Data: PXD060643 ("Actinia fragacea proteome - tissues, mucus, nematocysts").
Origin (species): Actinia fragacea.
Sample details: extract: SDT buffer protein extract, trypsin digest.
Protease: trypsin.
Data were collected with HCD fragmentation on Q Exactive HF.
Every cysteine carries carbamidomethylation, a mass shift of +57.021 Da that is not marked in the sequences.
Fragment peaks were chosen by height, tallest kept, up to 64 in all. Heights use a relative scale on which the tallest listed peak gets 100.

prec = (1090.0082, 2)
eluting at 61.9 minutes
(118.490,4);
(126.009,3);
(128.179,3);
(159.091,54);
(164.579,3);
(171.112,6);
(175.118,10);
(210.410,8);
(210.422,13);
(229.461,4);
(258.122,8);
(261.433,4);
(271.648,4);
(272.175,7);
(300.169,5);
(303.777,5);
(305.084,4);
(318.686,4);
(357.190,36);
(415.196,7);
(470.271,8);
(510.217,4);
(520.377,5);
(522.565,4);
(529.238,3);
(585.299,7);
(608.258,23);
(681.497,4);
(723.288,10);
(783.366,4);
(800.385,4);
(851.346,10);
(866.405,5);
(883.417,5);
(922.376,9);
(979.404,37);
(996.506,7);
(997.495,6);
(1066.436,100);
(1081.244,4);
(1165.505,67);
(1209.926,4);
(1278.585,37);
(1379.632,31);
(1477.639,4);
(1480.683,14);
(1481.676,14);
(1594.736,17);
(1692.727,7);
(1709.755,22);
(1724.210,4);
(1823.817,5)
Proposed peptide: VAWLDNTTLVSGAQDCCLR
Confidence: very high, 99%
PTMs: only the fixed ones | Chemical formula: C91H147N27O31S2 | Calculated monoisotopic mass: 2178.0198 Da | Error: -8.2 ppm | Intensity explained: 84% | Measured neutral mass: 2178.002 Da | Specificity: one end was not made by the enzyme | Stretches of unproven order: V1-A2, C16-L18
Annotated peaks:
- 159.09: imm W
- 171.11: b2
- 175.12: y1
- 258.12: internal AW
- 272.18: internal WL-28
- 300.17: internal WL
- 357.19: b3
- 415.20: internal WLD
- 470.27: b4
- 529.24: internal WLDN
- 585.30: b5
- 608.26: y4
- 723.29: y5
- 783.37: b7-17
- 800.39: b7
- 851.35: y6
- 922.38: y7
- 979.40: y8
- 996.51: b9-18
- 997.50: b9-17
- 1066.44: y9
- 1165.51: y10
- 1278.59: y11
- 1379.63: y12
- 1480.68: y13
- 1481.68: y13+i
- 1594.74: y14
- 1692.73: y15-17
- 1709.76: y15